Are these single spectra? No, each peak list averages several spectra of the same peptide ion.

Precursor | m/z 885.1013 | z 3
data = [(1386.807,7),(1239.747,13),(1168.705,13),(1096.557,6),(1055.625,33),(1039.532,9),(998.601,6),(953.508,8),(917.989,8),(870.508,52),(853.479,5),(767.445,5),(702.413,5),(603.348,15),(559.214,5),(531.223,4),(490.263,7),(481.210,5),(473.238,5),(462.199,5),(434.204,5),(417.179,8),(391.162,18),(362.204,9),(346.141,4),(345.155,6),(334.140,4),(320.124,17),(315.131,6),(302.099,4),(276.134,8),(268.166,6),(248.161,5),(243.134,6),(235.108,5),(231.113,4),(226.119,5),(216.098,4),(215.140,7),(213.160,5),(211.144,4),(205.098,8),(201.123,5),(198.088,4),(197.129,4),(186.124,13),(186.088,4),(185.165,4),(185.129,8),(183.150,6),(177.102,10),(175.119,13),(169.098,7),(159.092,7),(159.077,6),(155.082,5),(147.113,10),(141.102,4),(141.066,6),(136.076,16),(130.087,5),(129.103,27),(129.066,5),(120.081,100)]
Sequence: AGFDANGDAGEDFFAIGKPAVLQNTK (prob. 99%)
Modified residues: none | Share of listed intensity explained: 80% | From protein: Flagellar hook-associated protein 1 (flgK, P33235) | Residues: 315-340 | Species: Escherichia coli | Residues the ladder does not order: A1-G2, G7-D8, G10-D12, P19-A20
Fragment assignments: imm(F) 120.08, y8 870.51, y10 1055.63, y1-18 129.10, b4 391.16, int GFD 320.12, y5 603.35, y12 1239.75, y11 1168.71, int GK 186.12, y1 147.11, int GF-28 177.10, y20^2+ 1039.53, y3 362.20, y18^2+ 953.51, y17^2+ 917.99, int AI 185.13, b3 276.13, int GF 205.10, y4 490.26, int PA 169.10, y13 1386.81, y9 998.60, y21^2+ 1096.56, int PAV 268.17, y4-17 473.24, y14^2+ 767.45, b5 462.20, b2 129.07, b6-17 559.21, y6 702.41, y1-17 130.09, y2 248.16, a5 434.20, int DFFA 481.21, int VL 213.16, y8-17 853.48, int VL-28 185.17, int FDA 334.14, int AN 186.09, int NT 216.10, int NT-18 198.09, int PA-28 141.10, int GED 302.10

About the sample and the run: Species sampled: Escherichia coli. Fragmentation technique: HCD.